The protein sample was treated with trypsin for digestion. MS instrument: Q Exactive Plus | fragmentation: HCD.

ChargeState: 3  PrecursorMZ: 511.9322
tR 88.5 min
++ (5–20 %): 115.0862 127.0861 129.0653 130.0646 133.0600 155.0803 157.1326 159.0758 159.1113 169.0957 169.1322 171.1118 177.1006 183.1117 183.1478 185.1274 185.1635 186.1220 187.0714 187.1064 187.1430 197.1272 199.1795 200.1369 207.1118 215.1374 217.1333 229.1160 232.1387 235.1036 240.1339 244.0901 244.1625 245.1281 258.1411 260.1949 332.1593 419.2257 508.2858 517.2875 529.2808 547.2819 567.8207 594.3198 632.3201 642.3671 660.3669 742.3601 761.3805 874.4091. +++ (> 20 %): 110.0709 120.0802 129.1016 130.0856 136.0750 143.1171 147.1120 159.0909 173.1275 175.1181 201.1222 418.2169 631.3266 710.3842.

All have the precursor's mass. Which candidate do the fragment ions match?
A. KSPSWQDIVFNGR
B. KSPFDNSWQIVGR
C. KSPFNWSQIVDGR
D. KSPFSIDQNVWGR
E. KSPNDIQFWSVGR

D.

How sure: 99%
Ion assignments:
y1 175.1181
y2 232.1387
y3 418.2169
y4 517.2875
y5 631.3266
y7 874.4091
b5 547.2819
b6 660.3669
y6-NH3 742.3601
int. SPF 332.1593
imm. F 120.0802
imm. W 159.0909